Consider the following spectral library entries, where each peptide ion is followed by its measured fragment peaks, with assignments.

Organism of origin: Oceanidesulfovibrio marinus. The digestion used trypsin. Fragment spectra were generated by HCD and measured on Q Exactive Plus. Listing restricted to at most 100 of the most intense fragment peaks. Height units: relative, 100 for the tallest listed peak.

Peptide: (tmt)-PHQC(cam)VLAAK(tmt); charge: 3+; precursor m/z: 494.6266
303.176[100.0]|376.688[66.7] b4^2|
230.170[65.1] tag ion|447.312[56.4] y2|
518.349[55.1] y3|686.373[46.0]|
831.513[40.1]|331.183[38.0]|
376.275[36.5] y1|631.433[35.8] y4|
175.119[35.4]|647.390[34.7]|
362.691[33.7]|343.253[28.1]|
426.223[23.8] b5^2|296.673[23.0] b3^2|
380.717[19.8]|474.293[18.2]|
412.225[17.2]|464.282[17.1] b2|
595.340[14.2]|315.258[12.9]|
274.187[12.7]|220.525[12.5]|
110.071[11.8] immonium H|760.479[11.5]|
361.209[11.5]|715.420[11.0]|
576.355[10.7]|592.339[10.6] b3|
543.332[10.5]|298.173[9.5]|
133.043[9.4] immonium C(cam)|248.180[9.1]|
123.827[8.8]|414.290[8.5]|
156.077[8.4]|614.370[7.8]|
458.282[7.2]|752.371[7.0] b4|
444.265[6.7]|436.287[6.6] a2|
354.715[6.5]|280.096[6.5]|
403.712[6.4]|123.833[6.2]|
101.071[6.0] immonium Q|366.720[6.0]|
546.381[5.9]|730.503[5.6] y5|
158.092[5.4]|286.151[5.1]|
462.764[5.1]|830.478[5.1]|
473.621[5.0]|241.157[5.0]|
462.293[5.0]|462.260[4.8]|
428.233[4.8]|285.166[4.6]|
136.075[4.4]|232.111[4.3]|
814.490[4.3]|216.098[4.2]|
176.159[4.0]|288.202[3.8]|
482.763[3.7] b6^2|112.087[3.6]|
175.156[3.6]|301.665[3.5]|
453.747[3.5]|185.128[3.5]|
498.276[3.4]|851.441[3.3] b5|
486.318[3.3]|220.512[3.2]|
218.647[3.1]|368.177[3.1] b4-17^2|
282.675[3.1]|133.061[3.0]|
446.304[3.0]|329.238[2.8]|
602.333[2.7]|708.420[2.7]|
834.433[2.7]|229.166[2.6]|
284.174[2.6]|333.215[2.5]|
646.390[2.5]|267.156[2.5]|
188.159[2.4]|123.953[2.4]|
632.383[2.4]|260.106[2.4]|
437.239[2.4]|649.828[2.4]|
359.211[2.3]|433.297[2.3]|
116.071[2.3]|614.295[2.3]
Probability correct: 99%

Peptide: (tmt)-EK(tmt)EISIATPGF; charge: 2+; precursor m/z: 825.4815
320.160[100.0] y3|615.379[74.7] b7^2|
665.903[65.2] b8^2|175.119[48.4]|
155.081[32.3] internal PG|808.469[31.5]|
579.860[28.2] b6^2|552.314[25.2]|
656.898[23.9] b8-18^2|523.318[22.8] b5^2|
439.230[22.0]|1330.798[21.3] b8|
651.382[18.9]|368.192[18.9]|
643.892[18.2]|1229.752[17.8] b7|
421.208[14.7] y4|807.484[14.3]|
651.905[12.7]|565.863[11.6]|
206.367[9.7]|206.379[8.9]|
1158.714[8.5] b6|479.802[8.2]|
340.197[8.1]|765.462[8.0]|
423.259[7.4]|269.124[7.3]|
223.108[7.3] y2|1045.630[7.0] b5|
411.235[6.9]|1286.779[6.6]|
816.474[6.4] prec-18^2|1312.791[5.8] b8-18|
742.939[5.0] b10^2|958.596[4.9] b4|
845.515[4.8] b3|623.387[4.4]|
601.380[4.0]|669.395[3.9]|
1302.812[3.8]|570.854[3.8] b6-18^2|
230.170[3.7] tag ion|274.187[3.7]|
387.271[3.6]|173.092[3.4] internal AT|
458.308[3.3]|199.108[3.3] internal TP|
206.617[3.1]|668.409[2.8]|
206.630[2.8]|514.313[2.7] b5-18^2|
1130.716[2.7] a6|212.103[2.6]|
783.469[2.5]|441.282[2.4]|
671.420[2.3]|370.245[2.2]|
474.234[2.2] y5-18|642.901[2.1]|
398.240[2.1]|286.151[2.1]|
791.446[2.0]|171.113[2.0] internal TP-28|
158.092[2.0]|579.366[2.0]|
166.086[1.9] y1|257.161[1.9]|
614.878[1.8]|1140.702[1.8] b6-18|
728.441[1.8]|705.926[1.7] b9-18^2 iso1|
999.571[1.7]|284.196[1.7]|
705.425[1.7] b9-18^2|302.149[1.6] y3-18|
359.212[1.6] b1|112.087[1.5]|
538.299[1.5]|509.321[1.5]|
453.244[1.5]|751.946[1.5]|
716.470[1.5] b2|342.177[1.4]|
656.835[1.4]|534.303[1.4]|
790.451[1.4]|301.660[1.3]|
120.081[1.3] immonium F|175.110[1.3]|
1027.620[1.3] b5-18|633.374[1.3]|
455.262[1.3]|803.469[1.3]|
734.436[1.3]|930.602[1.3] a4|
818.625[1.3]|497.307[1.2]|
440.287[1.2]|255.145[1.1]
Probability correct: 99%

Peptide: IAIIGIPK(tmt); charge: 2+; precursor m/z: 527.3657
473.328[100.0] y2|185.128[25.4] b2|
355.233[25.4] internal AIIG|643.434[21.5] y4|
298.212[18.2] b3|743.413[15.6]|
284.197[10.6] internal IIG|468.318[9.8] b5|
376.275[8.8] y1|756.518[8.5] y5|
230.170[8.3] tag ion|253.191[8.0]|
440.323[6.8] a5|199.180[6.0] internal II-28|
157.133[5.7] a2|327.238[4.2]|
183.149[4.0]|227.175[3.7] internal II|
586.412[3.6] y3|472.325[3.5]|
573.308[3.2]|242.150[3.1]|
369.286[2.8]|110.072[2.6]|
423.296[2.5]|120.081[2.5]|
136.076[2.3]|237.168[2.2]|
420.736[2.2]|175.119[2.1]|
366.274[2.0]|248.180[1.9]|
397.280[1.8] internal IIGI|239.175[1.7]|
686.393[1.7]|688.391[1.7]|
953.551[1.6]|925.557[1.5]|
383.301[1.5]|352.259[1.3]|
310.213[1.2]|171.112[1.1] internal IG|
543.333[1.1]|143.118[1.0] internal IG-28
Probability correct: 99%